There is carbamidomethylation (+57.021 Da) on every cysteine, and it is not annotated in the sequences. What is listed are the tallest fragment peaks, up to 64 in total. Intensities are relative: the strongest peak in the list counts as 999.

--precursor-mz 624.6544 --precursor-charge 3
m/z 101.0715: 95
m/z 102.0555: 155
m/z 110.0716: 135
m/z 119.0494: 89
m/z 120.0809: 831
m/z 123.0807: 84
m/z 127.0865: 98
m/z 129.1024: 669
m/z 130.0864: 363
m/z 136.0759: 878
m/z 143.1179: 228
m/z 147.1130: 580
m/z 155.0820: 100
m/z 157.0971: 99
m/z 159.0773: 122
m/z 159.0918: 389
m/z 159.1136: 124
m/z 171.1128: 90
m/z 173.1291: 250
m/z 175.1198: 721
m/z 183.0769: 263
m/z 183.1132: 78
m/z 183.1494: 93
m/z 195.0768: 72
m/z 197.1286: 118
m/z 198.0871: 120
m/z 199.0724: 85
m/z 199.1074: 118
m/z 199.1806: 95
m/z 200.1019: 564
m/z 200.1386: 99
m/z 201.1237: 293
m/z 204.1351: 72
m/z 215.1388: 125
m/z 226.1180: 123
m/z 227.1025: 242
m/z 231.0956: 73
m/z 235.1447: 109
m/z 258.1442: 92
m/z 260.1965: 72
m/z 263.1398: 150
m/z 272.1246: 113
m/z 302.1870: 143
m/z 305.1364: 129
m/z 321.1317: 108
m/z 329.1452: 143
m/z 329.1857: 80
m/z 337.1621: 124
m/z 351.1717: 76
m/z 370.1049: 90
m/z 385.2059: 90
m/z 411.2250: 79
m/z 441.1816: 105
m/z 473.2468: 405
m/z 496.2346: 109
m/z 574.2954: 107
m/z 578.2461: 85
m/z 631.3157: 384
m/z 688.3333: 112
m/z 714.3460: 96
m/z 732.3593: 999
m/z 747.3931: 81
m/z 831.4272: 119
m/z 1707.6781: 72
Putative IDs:
#1 AQELGVDLNTVTGTGPSGR, probability 90%
Formula: C77H130N24O30 | Monoisotopic mass: 1870.9385 Da | Precursor mass error: +1.5 ppm | Intensity explained: 33% | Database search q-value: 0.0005 | Protein's organism: Phaeodactylum tricornutum | Observed mass: 1870.941 Da
Annotation:
Q immonium	101.0715
E immonium	102.0555
y1	175.1198
b2-NH3	183.0769
b2	200.1019
internal VTG	258.1442
internal GVD	272.1246
b3	329.1452
internal LGVD	385.2059
y5	473.2468
y6	574.2954
y7	631.3157
y8-H2O	714.3460
y8	732.3593
y9	831.4272

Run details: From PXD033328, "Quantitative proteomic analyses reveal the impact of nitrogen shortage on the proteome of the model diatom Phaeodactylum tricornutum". organism=Phaeodactylum tricornutum. Sample details: strain: Pt1 CCMP2561; material: cells; time: 7 days. Digestion was done with trypsin. MS2 spectra: HCD, acquired on Q Exactive HF.